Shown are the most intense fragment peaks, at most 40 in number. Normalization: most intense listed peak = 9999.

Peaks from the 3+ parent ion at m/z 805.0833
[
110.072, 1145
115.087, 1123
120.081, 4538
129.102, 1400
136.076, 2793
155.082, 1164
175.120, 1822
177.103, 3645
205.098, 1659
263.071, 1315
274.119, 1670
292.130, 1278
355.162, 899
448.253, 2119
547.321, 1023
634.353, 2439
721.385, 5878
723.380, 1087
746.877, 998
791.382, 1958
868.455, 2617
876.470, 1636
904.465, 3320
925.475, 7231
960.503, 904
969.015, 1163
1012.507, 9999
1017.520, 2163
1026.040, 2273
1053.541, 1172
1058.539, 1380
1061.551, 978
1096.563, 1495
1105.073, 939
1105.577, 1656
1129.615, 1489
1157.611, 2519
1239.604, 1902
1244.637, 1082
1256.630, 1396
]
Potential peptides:
* GFSANSARLPGVSR(cit)SGFSSVSVSR [high]
Elemental formula: C102H165N33O35; Precursor error: +5.6 ppm; Backbone bonds with an ion: 17 of 23; Protein's organism: Homo sapiens; Observed mass: 2412.228 Da
Labelled peaks: y10+ = 1012.507 | y9+ = 925.475 | y7+ = 721.385 | F immonium = 120.081 | a2+ = 177.103 | b9+ = 904.465 | y8+ = 868.455 | b12+ = 1157.611 | y6+ = 634.353 | y20++ = 1026.040 | y20-NH3++ = 1017.520 | y4+ = 448.253 | b8+ = 791.382 | y12-NH3+ = 1239.604 | y1+ = 175.120 | b3-H2O+ = 274.119 | b2+ = 205.098 | y22++ isotope = 1105.577 | a9+ = 876.470 | y22-NH3++ = 1096.563 | a12+ = 1129.615 | y12+ = 1256.630 | b11+ = 1058.539 | b3+ = 292.130 | int(PG) = 155.082 | y19++ = 969.015 | b13+ = 1244.637 | y5+ = 547.321 | y15-NH3++ = 746.877 | y21++ = 1061.551 | y22++ = 1105.073 | y19-NH3++ = 960.503

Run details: This one is from Homo sapiens. Enzyme used for proteolysis: trypsin. The fragments were produced by HCD.